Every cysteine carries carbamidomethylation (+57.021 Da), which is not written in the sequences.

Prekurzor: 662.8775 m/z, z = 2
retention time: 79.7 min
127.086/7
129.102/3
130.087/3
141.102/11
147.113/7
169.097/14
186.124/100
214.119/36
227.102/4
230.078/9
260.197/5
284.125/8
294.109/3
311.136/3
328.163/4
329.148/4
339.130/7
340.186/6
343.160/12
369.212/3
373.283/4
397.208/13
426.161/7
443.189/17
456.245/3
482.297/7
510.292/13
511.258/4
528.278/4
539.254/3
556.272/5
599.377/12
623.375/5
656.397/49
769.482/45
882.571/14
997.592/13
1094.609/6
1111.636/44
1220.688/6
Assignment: no peptide assigned
Precursor neutral mass: 1323.740 Da

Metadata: Digest: trypsin. Instrument: Q Exactive HF.